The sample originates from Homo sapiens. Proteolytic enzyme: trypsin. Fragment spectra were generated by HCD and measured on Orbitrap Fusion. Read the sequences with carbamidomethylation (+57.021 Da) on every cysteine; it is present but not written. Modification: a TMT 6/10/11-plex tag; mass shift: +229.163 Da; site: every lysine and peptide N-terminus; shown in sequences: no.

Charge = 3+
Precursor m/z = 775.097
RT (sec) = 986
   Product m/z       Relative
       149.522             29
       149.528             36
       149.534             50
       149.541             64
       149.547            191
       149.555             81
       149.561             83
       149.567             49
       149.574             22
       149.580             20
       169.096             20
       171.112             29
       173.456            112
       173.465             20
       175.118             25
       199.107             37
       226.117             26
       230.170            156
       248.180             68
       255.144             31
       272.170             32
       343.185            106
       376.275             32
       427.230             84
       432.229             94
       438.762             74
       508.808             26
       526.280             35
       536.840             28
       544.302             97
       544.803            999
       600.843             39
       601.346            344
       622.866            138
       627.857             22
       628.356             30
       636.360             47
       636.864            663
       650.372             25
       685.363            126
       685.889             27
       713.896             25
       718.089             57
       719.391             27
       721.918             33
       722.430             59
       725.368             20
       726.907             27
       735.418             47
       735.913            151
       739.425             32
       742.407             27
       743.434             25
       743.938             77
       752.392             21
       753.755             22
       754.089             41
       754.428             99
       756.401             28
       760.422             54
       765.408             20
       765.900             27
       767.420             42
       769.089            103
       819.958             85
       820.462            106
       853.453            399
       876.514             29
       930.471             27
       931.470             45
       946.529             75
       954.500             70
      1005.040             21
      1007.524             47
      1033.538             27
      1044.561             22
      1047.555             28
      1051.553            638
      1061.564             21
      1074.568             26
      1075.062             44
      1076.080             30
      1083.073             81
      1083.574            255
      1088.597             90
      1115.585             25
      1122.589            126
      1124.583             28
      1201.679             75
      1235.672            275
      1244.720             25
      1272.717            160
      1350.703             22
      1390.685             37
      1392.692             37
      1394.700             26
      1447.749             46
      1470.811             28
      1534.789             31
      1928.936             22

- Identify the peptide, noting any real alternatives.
  #1 SDKSPDLAPTPAPQSTPR	firm, 99%

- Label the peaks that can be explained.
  {"y1": 175.118, "y2": 272.170, "y6": 685.363, "y6(2+)": 343.185, "y7": 756.401, "y8": 853.453, "y8(2+)": 427.230, "y9": 954.500, "y10": 1051.553, "y10(2+)": 526.280, "y11": 1122.589, "y12": 1235.672, "y13": 1350.703, "y14": 1447.749, "y15": 1534.789, "y16(2+)": 946.529, "b2": 432.229, "b4": 876.514, "b4(2+)": 438.762, "b6": 1088.597, "b6(2+)": 544.803, "b7": 1201.679, "b7(2+)": 601.346, "b8": 1272.717, "b8(2+)": 636.864, "b10": 1470.811, "b10(2+)": 735.913, "b12(2+)": 819.958, "y2-NH3": 255.144, "y10-H2O": 1033.538, "b8-H2O(2+)": 627.857, "b8-NH3(2+)": 628.356, "b10-H2O(2+)": 726.907, "a8": 1244.720, "precursor-H2O(3+)": 769.089, "int AP": 169.096, "int PT-CO": 171.112, "int PT": 199.107, "int PQ": 226.117, "cleaved tag": 230.170, "b12(2+) M+1": 820.462}